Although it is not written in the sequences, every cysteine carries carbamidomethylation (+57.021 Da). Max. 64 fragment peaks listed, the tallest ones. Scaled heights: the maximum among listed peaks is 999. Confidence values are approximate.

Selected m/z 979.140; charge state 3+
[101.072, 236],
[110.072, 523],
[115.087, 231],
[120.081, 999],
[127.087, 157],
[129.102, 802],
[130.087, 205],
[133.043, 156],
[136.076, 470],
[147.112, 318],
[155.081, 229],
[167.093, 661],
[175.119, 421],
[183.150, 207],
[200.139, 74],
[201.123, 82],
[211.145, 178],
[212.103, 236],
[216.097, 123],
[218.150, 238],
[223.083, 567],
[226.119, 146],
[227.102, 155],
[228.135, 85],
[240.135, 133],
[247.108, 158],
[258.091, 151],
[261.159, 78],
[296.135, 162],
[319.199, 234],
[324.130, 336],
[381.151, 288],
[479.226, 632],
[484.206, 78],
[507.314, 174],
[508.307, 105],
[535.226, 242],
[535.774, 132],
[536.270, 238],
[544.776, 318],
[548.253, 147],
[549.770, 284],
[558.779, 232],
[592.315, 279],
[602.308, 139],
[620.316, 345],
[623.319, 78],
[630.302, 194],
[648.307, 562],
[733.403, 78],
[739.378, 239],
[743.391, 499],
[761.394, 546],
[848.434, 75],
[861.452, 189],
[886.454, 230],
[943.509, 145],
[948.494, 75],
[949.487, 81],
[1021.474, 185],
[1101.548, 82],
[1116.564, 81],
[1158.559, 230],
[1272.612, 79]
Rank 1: KHTGPGILSM(+15.99)ANAGPNTNGSQFFICTAK, 90%
Formula: C126H199N37O40S2
Cleavages seen: 10 of 27
Neutral mass: 2934.398 Da
Residues whose order the peaks leave open: K1-T17, S20-Q21
Explained peaks: 147.112 (y1), 218.150 (y2), 319.199 (y3), 479.226 (y4), 592.315 (y5), 739.378 (y6), 886.454 (y7), 1101.548 (y9), 1158.559 (y10), 1272.612 (y11), 129.102 (y1-H2O), 130.087 (y1-NH3), 200.139 (y2-H2O), 201.123 (y2-NH3), 212.103 (GPG internal), 226.119 (AGP internal), 296.135 (HTG internal), 101.072 (imm(Q)), 110.072 (imm(H)), 120.081 (imm(F)), 133.043 (imm(C(cam)))

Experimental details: The biological source of the sample is Homo sapiens. Recorded for this sample: strain: ZR-75-1; material: cultured breast cancer cells; health: breast carcinoma cell line; method: label-free LC-MS/MS, Q Exactive. Fragmentation used: HCD.